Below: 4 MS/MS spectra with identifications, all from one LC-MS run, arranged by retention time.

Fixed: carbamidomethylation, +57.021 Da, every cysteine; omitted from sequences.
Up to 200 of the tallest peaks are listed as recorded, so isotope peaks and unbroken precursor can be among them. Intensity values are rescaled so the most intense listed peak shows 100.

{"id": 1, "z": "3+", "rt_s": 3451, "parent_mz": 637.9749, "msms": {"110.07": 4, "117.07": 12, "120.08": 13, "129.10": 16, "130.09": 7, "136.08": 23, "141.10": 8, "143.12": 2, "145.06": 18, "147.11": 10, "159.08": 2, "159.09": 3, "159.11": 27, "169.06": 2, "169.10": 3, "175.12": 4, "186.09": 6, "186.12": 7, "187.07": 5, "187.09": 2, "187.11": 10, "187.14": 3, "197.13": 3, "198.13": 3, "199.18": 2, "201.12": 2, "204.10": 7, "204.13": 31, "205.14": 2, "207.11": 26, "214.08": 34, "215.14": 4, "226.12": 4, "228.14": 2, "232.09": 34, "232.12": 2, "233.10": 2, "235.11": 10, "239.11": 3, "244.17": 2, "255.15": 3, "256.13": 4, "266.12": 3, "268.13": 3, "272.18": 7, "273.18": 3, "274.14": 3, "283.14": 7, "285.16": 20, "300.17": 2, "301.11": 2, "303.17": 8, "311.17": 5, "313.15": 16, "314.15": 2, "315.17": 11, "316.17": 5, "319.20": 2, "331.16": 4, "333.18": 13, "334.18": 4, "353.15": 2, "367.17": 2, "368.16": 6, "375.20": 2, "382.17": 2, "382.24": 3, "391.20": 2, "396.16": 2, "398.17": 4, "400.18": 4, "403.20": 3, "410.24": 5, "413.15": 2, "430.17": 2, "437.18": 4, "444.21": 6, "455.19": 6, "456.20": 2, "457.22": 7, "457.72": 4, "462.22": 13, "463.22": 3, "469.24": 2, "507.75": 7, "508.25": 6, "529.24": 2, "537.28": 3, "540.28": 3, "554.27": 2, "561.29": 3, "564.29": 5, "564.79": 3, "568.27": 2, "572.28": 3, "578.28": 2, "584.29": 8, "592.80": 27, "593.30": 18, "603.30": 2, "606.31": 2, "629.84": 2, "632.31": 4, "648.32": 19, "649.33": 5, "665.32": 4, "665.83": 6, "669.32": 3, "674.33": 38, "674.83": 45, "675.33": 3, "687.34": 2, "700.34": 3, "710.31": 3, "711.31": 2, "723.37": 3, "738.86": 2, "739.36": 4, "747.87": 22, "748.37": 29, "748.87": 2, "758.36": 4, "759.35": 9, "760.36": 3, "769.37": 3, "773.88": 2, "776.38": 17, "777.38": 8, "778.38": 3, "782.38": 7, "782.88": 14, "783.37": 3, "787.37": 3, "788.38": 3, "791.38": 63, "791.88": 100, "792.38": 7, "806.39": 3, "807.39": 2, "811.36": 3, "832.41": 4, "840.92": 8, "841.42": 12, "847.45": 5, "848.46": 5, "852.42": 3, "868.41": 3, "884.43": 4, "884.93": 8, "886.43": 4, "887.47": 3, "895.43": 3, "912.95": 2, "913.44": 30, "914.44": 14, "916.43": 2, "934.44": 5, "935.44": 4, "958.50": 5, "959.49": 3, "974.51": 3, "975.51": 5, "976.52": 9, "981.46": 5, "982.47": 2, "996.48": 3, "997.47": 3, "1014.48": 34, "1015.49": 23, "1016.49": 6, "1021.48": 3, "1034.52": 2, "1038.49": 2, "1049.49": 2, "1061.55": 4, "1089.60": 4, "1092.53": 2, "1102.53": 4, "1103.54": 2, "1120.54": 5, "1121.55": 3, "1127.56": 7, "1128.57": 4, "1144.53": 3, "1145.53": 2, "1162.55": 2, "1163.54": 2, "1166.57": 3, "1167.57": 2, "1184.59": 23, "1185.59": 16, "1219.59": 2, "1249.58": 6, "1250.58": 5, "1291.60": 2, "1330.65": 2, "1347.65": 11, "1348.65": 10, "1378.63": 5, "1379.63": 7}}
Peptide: SGSVSFYGLTHQSVEEGK 0.99
Modified residues: none; Monoisotopic mass: 1910.9010 Da; Matched intensity: 74%; Bond coverage: 17 of 17; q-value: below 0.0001; Source protein: Uncharacterized protein (KIW84_050580, A0A9D4WIW2); Location: 106-123; Observed mass: 1910.903 Da
Annotated peaks: 147.11 = y1 | 204.13 = y2 | 333.18 = y3 | 462.22 = y4 | 561.29 = y5 | 648.32 = y6 | 776.38 = y7 | 913.44 = y8 | 457.22 = y8^2 | 1014.48 = y9 | 507.75 = y9^2 | 1127.56 = y10 | 564.29 = y10^2 | 1184.59 = y11 | 592.80 = y11^2 | 1347.65 = y12 | 674.33 = y12^2 | 747.87 = y13^2 | 791.38 = y14^2 | 840.92 = y15^2 | 884.43 = y16^2 | 912.95 = y17^2 | 145.06 = b2 | 232.09 = b3 | 331.16 = b4 | 129.10 = y1-18 | 130.09 = y1-17 | 186.12 = y2-18 | 187.11 = y2-17 | 315.17 = y3-18 | 444.21 = y4-18 | 758.36 = y7-18 | 759.35 = y7-17 | 895.43 = y8-18 | 996.48 = y9-18 | 584.29 = y11-17^2 | 665.32 = y12-18^2 | 738.86 = y13-18^2 | 739.36 = y13-17^2 | 782.38 = y14-18^2 | 832.41 = y15-17^2 | 214.08 = b3-18 | 313.15 = b4-18 | 400.18 = b5-18 | 710.31 = b7-18 | 981.46 = b10-18 | 117.07 = a2 | 204.10 = a3 | 303.17 = a4 | 159.08 = internal EG-28 | 169.06 = internal EG-18 | 187.07 = internal EG | 187.14 = internal LT-28 | 197.13 = internal LT-18 | 207.11 = internal SF-28 | 215.14 = internal LT | 235.11 = internal SF | 239.11 = internal TH | 256.13 = internal SVS-18 | 266.12 = internal HQ | 274.14 = internal SVS | 316.17 = internal VSF-18 | 334.18 = internal VSF | 353.15 = internal HQS | 367.17 = internal THQ | 368.16 = internal FYG | 398.17 = internal SFY | 455.19 = internal SFYG | 110.07 = Imm-H | 120.08 = Imm-F | 136.08 = Imm-Y | 205.14 = y2 M+1 | 233.10 = b3 M+1 | 314.15 = b4-18 M+1 | 456.20 = internal SFYG M+1 | 457.72 = y8^2 M+1 | 463.22 = y4 M+1 | 508.25 = y9^2 M+1 | 593.30 = y11^2 M+1 | 649.33 = y6 M+1 | 665.83 = y12-18^2 M+1 | 674.83 = y12^2 M+1 | 675.33 = y12^2 M+2 | 748.37 = y13^2 M+1 | 748.87 = y13^2 M+2 | 760.36 = y7-17 M+1 | 777.38 = y7 M+1 | 778.38 = y7 M+2 | 791.88 = y14^2 M+1 | 792.38 = y14^2 M+2 | 841.42 = y15^2 M+1 | 914.44 = y8 M+1 | 982.47 = b10-18 M+1 | 1015.49 = y9 M+1 | 1016.49 = y9 M+2 | 1128.57 = y10 M+1 | 1185.59 = y11 M+1 | 1348.65 = y12 M+1

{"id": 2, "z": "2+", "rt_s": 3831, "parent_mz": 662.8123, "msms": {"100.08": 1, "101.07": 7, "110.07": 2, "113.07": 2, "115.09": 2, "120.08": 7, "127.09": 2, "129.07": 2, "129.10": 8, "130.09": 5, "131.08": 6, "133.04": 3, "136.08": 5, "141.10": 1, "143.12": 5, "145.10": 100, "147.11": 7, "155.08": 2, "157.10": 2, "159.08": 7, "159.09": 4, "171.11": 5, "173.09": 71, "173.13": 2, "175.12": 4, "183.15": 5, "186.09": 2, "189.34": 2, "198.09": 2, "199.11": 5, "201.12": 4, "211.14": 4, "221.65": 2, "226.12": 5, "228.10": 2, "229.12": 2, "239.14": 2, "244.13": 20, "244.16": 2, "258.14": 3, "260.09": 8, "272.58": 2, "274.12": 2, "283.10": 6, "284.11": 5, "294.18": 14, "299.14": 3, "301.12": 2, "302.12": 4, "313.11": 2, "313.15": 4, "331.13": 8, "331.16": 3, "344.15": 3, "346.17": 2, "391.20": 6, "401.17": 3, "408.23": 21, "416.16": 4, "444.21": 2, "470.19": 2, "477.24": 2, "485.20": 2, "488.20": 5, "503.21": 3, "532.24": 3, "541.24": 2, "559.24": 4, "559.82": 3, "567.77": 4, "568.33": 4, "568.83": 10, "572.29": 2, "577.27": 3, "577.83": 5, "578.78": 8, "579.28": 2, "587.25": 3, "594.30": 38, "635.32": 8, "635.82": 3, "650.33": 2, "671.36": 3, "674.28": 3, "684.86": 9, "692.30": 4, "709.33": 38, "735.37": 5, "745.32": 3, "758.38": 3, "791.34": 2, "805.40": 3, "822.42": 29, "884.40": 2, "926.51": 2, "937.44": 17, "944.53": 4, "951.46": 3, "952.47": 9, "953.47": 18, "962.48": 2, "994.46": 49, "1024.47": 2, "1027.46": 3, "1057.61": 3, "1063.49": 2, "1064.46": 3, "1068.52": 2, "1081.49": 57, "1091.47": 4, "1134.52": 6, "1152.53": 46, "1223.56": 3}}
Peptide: TAASGDIDWNFK 0.99
Modified residues: none; Monoisotopic mass: 1323.6095 Da; Matched intensity: 71%; Bond coverage: 11 of 11; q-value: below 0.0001; Source protein: Clp R domain-containing protein (KIW84_013161, A0A9D5BJT6); Location: 235-246; Observed mass: 1323.610 Da
Annotated peaks: 147.11 = y1 | 294.18 = y2 | 408.23 = y3 | 594.30 = y4 | 709.33 = y5 | 822.42 = y6 | 937.44 = y7 | 994.46 = y8 | 1081.49 = y9 | 1152.53 = y10 | 1223.56 = y11 | 173.09 = b2 | 244.13 = b3 | 331.16 = b4 | 503.21 = b6 | 129.10 = y1-18 | 130.09 = y1-17 | 391.20 = y3-17 | 577.27 = y4-17 | 692.30 = y5-17 | 1063.49 = y9-18 | 1064.46 = y9-17 | 532.24 = y9-18^2 | 1134.52 = y10-18 | 567.77 = y10-18^2 | 155.08 = b2-18 | 226.12 = b3-18 | 313.15 = b4-18 | 485.20 = b6-18 | 145.10 = a2 | 131.08 = internal AS-28 | 159.08 = internal AS | 201.12 = internal DI-28 | 229.12 = internal DI | 260.09 = internal SGD | 274.12 = internal DW-28 | 302.12 = internal DW | 331.13 = internal ASGD | 401.17 = internal GDID | 416.16 = internal DWN | 120.08 = Imm-F | 159.09 = Imm-W

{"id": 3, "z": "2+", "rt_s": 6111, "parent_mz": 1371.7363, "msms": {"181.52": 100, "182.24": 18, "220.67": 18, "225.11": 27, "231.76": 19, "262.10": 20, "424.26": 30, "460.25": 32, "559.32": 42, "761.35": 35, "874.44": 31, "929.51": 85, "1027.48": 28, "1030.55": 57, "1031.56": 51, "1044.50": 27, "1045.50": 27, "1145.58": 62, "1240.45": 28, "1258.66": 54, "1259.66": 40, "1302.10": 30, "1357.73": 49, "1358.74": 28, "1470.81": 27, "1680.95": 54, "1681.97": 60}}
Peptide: LPVNSFTDSTPLIVIDTPSSVVQQGK 0.90
Modified residues: none; Monoisotopic mass: 2741.4487 Da; Matched intensity: 64%; Bond coverage: 11 of 25; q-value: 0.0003; Source protein: Mitochondrial Rho GTPase (KIW84_061693, A0A9D4W4X0); Location: 51-76; Observed mass: 2741.458 Da
Annotated peaks: 460.25 = y4 | 559.32 = y5 | 929.51 = y9 | 1030.55 = y10 | 1145.58 = y11 | 1258.66 = y12 | 1357.73 = y13 | 1470.81 = y14 | 1680.95 = y16 | 424.26 = b4 | 874.44 = b8 | 1044.50 = b10-18 | 1045.50 = b10-17 | 1031.56 = y10 M+1 | 1259.66 = y12 M+1 | 1358.74 = y13 M+1

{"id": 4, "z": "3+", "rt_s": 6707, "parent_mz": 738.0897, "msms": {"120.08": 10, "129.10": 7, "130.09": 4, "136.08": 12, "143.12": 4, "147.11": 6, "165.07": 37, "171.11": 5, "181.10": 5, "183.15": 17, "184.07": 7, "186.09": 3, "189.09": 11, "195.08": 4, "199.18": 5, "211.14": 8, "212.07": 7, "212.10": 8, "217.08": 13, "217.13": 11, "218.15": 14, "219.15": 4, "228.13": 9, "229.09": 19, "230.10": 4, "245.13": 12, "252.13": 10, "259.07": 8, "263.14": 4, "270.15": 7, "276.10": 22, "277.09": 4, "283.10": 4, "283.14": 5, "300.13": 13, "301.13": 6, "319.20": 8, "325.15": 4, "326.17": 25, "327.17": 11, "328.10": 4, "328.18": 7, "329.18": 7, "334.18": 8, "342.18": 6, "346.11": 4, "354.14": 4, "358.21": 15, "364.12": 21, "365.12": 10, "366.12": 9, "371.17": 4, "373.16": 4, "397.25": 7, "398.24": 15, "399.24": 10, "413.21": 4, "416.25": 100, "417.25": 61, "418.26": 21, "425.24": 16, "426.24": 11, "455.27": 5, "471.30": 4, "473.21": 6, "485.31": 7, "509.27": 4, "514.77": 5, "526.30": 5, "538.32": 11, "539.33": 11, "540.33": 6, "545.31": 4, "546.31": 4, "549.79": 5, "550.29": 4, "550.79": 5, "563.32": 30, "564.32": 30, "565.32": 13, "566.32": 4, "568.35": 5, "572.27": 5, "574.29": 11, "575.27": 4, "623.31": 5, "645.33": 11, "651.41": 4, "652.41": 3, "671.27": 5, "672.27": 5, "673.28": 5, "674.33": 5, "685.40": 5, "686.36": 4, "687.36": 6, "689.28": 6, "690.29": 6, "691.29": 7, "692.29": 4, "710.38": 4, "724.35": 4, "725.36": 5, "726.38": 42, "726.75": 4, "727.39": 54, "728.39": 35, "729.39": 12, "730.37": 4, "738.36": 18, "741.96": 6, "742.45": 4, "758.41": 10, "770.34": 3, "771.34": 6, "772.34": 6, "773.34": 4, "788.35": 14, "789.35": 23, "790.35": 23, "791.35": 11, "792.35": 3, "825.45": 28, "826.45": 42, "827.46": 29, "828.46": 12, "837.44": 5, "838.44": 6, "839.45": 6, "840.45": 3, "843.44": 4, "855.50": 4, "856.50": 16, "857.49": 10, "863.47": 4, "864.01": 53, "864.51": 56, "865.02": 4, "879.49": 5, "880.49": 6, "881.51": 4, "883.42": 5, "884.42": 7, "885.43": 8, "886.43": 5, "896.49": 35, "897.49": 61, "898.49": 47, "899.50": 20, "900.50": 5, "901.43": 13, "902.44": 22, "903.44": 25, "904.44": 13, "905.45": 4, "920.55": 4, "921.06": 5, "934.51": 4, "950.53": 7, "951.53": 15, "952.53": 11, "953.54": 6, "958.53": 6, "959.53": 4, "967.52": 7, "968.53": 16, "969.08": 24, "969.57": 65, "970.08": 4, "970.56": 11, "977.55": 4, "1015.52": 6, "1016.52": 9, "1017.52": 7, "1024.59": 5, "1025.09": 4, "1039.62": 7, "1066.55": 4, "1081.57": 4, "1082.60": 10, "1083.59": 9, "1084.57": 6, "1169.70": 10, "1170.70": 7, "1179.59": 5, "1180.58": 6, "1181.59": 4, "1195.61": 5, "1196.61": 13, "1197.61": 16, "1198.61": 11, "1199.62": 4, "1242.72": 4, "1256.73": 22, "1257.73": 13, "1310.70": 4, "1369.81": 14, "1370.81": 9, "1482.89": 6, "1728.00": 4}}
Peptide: M(+15.99)QPLPFLLSSLLQSRPQLK 0.99
Modified residues: oxidation on M1; Monoisotopic mass: 2211.2449 Da; Matched intensity: 19%; Bond coverage: 11 of 18; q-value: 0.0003; Source protein: AIG1-type G domain-containing protein (KIW84_050072, A0A9D4WIU8); Location: 760-778; Observed mass: 2211.247 Da
Annotated peaks: 147.11 = y1 | 485.31 = y4 | 856.50 = y7 | 969.57 = y8 | 1169.70 = y10 | 1256.73 = y11 | 1369.81 = y12 | 685.40 = y12^2 | 1482.89 = y13 | 741.96 = y13^2 | 864.01 = y15^2 | 920.55 = y16^2 | 969.08 = y17^2 | 276.10 = b2 | 373.16 = b3 | 843.44 = b7 | 129.10 = y1-18 | 130.09 = y1-17 | 855.50 = y15-17^2 | 1024.59 = y18-17^2 | 212.10 = b2-64 | 259.07 = b2-17 | 968.53 = b17-17^2 | 120.08 = Imm-F | 742.45 = y13^2 M+1 | 864.51 = y15^2 M+1 | 865.02 = y15^2 M+2 | 921.06 = y16^2 M+1 | 1025.09 = y18-17^2 M+1 | 1170.70 = y10 M+1 | 1257.73 = y11 M+1 | 1370.81 = y12 M+1
Further peaks fit a co-eluting peptide: SEM(+15.99)PLDVLINNAAVYFPTAK/3 at m/z 737.05, with 217.08 = b2 | 218.15 = y2 | 319.20 = y3 | 364.12 = b3 | 416.25 = y4 | 563.32 = y5 | 689.28 = b6 | 726.38 = y6 | 788.35 = b7 | 825.45 = y7 | 896.49 = y8 | 901.43 = b8 | 967.52 = y9 | 1081.57 = y10 | 1195.61 = y11

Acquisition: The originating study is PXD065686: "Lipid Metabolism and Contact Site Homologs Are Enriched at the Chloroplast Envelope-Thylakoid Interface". Derived from Lathyrus oleraceus. The study asks how lipids move from the chloroplast envelope to the thylakoid membrane, testing for direct membrane contacts. Pea chloroplast membranes were split into inner envelope and thylakoid fractions and then separated on continuous sucrose gradients. Serial gradient fractions were profiled by proteomics to find proteins enriched in an intermediate-density membrane population. Conditions of this sample: material: chloroplast membrane fraction; extract: sucrose gradient membrane fraction, in-gel tryptic digest. Digest: trypsin. Data were collected on Orbitrap Eclipse.